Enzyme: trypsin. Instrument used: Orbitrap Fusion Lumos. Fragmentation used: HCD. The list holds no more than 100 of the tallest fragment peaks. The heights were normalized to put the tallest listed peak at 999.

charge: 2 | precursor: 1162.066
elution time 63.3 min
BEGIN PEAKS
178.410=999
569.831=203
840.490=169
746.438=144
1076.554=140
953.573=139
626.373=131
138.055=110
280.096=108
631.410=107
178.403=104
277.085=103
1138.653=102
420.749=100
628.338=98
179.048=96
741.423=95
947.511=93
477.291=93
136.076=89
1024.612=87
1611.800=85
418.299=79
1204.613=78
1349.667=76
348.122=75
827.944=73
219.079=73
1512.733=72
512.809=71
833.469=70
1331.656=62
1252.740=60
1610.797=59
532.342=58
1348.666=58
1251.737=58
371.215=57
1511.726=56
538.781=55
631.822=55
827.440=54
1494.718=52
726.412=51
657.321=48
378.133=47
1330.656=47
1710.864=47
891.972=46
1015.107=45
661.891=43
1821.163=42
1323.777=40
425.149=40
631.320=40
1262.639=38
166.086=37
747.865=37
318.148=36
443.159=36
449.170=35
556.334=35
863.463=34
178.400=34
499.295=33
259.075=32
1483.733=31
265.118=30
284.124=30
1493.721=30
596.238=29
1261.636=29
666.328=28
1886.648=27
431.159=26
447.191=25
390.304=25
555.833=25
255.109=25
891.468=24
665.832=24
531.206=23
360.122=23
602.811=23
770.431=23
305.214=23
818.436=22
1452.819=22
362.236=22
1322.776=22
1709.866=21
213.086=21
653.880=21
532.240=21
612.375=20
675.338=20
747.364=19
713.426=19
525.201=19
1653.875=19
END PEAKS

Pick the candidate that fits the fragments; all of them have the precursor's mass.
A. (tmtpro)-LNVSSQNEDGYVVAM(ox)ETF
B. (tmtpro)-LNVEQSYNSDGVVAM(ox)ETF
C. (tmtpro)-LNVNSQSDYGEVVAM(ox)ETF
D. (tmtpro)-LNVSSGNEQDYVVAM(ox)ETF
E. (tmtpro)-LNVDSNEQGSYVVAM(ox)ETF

Select E ((tmtpro)-LNVDSNEQGSYVVAM(ox)ETF). b and y ions matched in the spectrum: 8 for A, 7 for B, 7 for C, 8 for D and 14 for E.

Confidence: very likely
Peak labels:
136.076: imm Y
166.086: y1
305.214: whole tag
318.148: internal-VAM(ox)
348.122: internal-AM(ox)E
360.122: internal-M(ox)ET-H2O
378.133: internal-M(ox)ET
390.304: a1
418.299: b1
447.191: internal-VAM(ox)E
449.170: internal-AM(ox)ET
525.201: y4-H2O
532.342: b2
596.238: y5-H2O
631.410: b3
746.438: b4
833.469: b5
947.511: b6
1076.554: b7
1204.613: b8
1261.636: b9
1262.639: b9 iso1
1330.656: b10-H2O
1331.656: b10-H2O iso1
1348.666: b10
1349.667: b10 iso1
1483.733: a11
1493.721: b11-H2O
1494.718: b11-H2O iso1
1511.726: b11
1512.733: b11 iso1
1610.797: b12
1611.800: b12 iso1
1709.866: b13